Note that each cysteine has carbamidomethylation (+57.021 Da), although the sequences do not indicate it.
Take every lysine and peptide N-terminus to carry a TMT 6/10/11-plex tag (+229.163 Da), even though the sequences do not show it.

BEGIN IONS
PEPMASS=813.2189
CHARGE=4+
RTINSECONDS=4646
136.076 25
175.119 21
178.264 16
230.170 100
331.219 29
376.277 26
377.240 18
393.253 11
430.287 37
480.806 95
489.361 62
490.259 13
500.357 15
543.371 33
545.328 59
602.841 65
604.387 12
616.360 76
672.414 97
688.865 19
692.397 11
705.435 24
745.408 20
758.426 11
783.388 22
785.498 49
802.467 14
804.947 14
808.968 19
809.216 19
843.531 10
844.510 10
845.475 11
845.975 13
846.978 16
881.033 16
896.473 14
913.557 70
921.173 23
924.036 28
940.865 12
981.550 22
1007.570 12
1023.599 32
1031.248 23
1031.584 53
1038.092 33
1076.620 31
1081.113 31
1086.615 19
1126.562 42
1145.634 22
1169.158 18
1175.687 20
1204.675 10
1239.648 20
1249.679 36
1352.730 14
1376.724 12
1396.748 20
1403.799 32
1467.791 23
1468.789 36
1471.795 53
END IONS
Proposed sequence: TVLELQYVLDKLGDDEVRTDLK
ID confidence: 0.99
Other candidates: none
Elemental formula: C137[13C]12H248N31[15N]3O45 | Monoisotopic mass: 3248.8476 Da | Precursor error: -0.4 ppm | Intensity explained: 73% | Stretches of unproven order: G13-D14, V17-R18
Ions assigned: Imm-Y 136.076, cleaved tag 230.170, b1 331.219, y1 376.277, b2 430.287, y6^2 480.806, y2 489.361, b3 543.371, y7^2 545.328, y8^2 602.841, y3 604.387, y12^3 616.360, b4 672.414, y10^2 688.865, y14^3 692.397, y4 705.435, y11^2 745.408, b5 785.498, p-NH3^4 808.968, p-NH3^4 13C 809.216, y5-H2O 843.531, y5-NH3 844.510, b11^2 881.033, b6 913.557, b20^3 921.173, y12^2 924.036, y20^3 940.865, y13^2 981.550, b14^2 1023.599, y14^2 1038.092, b7 1076.620, b15^2 1081.113, b16^2 1145.634, y16^2 1169.158, b8 1175.687, y8 1204.675, y10 1376.724, b10 1403.799, y11-H2O 1471.795

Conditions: organism=Cricetulus griseus. Conditions of this sample: tmt channels: CHO-K1-IgG cells, CHL-YN-IgG cells, lung tissue (triplicates); fraction: 12. Proteins were digested with trypsin. Measured on Orbitrap Fusion Lumos (HCD).